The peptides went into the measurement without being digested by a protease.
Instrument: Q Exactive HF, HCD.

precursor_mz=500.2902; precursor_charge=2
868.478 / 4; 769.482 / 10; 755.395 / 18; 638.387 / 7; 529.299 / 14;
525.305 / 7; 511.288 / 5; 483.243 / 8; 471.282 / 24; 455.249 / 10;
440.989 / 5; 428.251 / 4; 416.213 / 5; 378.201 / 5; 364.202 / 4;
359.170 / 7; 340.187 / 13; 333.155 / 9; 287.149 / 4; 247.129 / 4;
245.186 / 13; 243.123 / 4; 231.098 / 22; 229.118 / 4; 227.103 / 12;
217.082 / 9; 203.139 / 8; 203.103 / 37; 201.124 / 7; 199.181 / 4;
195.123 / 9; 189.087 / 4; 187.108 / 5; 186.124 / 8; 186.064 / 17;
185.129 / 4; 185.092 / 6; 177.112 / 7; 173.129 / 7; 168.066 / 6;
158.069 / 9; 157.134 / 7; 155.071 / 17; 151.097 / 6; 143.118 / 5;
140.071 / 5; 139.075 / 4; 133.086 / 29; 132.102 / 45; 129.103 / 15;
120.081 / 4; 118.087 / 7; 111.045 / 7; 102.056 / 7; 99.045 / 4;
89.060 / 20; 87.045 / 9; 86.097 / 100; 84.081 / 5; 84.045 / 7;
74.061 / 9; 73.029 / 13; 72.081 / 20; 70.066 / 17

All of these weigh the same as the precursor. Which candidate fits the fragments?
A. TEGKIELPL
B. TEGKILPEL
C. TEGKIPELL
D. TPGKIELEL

Option: C; peptide: TEGKIPELL.

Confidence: very likely, 85%
Not ruled out: KGEITPELL (long shot, 10%)
What each peak is (best match):
| m/z | ion |
|---|---|
| 70.07 | immonium P |
| 74.06 | a1 |
| 84.05 | immonium E-H2O |
| 84.08 | immonium K-NH3 |
| 86.10 | immonium L/I |
| 102.06 | immonium E |
| 132.10 | y1 |
| 186.12 | int. GK |
| 203.10 | a2 |
| 227.10 | int. PE |
| 231.10 | b2 |
| 245.19 | y2 |
| 340.19 | int. IPE |
| 378.20 | b7^2 |
| 416.21 | b4 |
| 428.25 | int. EGKI |
| 471.28 | y4 |
| 511.29 | b5-H2O |
| 529.30 | b5 |
| 755.40 | b7 |
| 769.48 | y7 |
| 868.48 | b8 |